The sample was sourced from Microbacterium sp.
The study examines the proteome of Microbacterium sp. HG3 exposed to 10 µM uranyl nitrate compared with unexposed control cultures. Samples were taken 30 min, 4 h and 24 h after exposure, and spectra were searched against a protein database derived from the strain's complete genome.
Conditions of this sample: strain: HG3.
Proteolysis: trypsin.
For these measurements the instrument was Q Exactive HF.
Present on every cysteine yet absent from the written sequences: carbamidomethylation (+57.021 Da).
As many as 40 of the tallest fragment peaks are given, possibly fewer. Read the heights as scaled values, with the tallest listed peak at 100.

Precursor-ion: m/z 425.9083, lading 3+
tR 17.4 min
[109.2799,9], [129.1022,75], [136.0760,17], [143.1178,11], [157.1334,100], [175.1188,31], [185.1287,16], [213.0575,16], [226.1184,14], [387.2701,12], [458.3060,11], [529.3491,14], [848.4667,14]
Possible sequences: {"AIDKATM(ox)AAVIR": "very strong, 99%"}
Monoisotopic mass: 1274.7017 Da
Precursor mass error: +1.1 ppm
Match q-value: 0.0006
Stretches of unproven order: A1-I2, D3-K4, A5-M7, V10-I11
Ion assignments:
157.13 → a2
175.12 → y1
185.13 → b2
387.27 → y3
458.31 → y4
529.35 → y5
848.47 → y8